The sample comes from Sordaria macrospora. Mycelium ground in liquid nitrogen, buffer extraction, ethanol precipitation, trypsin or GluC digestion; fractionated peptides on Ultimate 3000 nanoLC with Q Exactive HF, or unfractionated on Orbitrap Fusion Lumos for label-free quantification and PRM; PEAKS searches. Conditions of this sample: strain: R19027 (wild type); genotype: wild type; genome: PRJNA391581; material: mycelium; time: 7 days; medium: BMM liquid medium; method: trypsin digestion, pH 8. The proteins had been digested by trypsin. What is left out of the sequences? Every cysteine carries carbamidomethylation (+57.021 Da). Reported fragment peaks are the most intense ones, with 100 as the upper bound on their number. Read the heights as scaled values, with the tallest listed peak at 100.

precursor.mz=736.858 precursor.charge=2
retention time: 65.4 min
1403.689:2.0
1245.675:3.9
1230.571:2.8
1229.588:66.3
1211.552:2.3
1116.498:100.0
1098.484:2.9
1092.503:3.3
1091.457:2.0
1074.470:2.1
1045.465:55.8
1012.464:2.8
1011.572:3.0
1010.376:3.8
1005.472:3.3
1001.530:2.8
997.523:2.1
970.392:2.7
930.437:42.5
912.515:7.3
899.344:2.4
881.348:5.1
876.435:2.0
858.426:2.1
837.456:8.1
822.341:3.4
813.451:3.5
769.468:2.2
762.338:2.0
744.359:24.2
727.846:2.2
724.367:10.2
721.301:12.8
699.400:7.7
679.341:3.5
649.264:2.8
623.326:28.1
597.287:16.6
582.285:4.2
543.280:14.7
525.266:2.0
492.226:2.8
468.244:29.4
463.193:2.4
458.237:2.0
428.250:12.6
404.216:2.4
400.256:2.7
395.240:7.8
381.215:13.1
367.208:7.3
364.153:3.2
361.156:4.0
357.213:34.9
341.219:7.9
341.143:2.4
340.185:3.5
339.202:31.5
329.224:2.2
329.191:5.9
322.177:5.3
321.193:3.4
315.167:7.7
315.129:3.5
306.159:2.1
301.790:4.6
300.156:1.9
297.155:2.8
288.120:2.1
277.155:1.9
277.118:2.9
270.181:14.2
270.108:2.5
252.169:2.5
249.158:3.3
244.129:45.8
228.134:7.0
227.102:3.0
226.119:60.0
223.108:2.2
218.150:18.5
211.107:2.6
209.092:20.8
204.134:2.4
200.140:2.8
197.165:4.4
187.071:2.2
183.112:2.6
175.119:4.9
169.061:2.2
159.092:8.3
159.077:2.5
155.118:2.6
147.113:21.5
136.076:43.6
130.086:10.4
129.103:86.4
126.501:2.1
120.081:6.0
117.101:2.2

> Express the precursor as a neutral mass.
1471.701 Da, i.e. (m/z − 1.00728) × 2.

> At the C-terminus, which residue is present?
Lysine, K.

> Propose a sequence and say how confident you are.
DKLADWFESYAK, 99%

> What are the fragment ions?
ion	m/z
imm(F)	120.081
y1-H2O	129.103
y1-NH3	130.086
imm(Y)	136.076
y1	147.113
internal AD-CO	159.077
imm(W)	159.092
internal AD	187.071
y2-H2O	200.140
y2	218.150
b2-H2O	226.119
b2-NH3	227.102
b2	244.129
internal FE	277.118
internal LAD	300.156
a3	329.224
b3-H2O	339.202
b3-NH3	340.185
b3	357.213
internal FES	364.153
y3	381.215
a4	400.256
b4	428.250
y4	468.244
b5-H2O	525.266
b5	543.280
y5	597.287
y11²⁺	679.341
p-H2O²⁺	727.846
y6	744.359
b7-H2O	858.426
b7	876.435
y7	930.437
b8	1005.472
y8	1045.465
b9	1092.503
y9-H2O	1098.484
y9	1116.498
y10	1229.588

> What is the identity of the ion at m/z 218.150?
The peak at m/z 218.150 is assigned to y2, which represents the last 2 residues (AK), charge 1+.

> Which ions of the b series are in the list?
b2, b3, b4, b5, b7, b8 and b9.

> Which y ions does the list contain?
y1, y2, y3, y4, y5, y6, y7, y8, y9, y10 and y11.

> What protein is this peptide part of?
FAD/NAD(P)-binding domain-containing protein (SMACR_05687, A0A8S8ZW16), residues 292 to 303.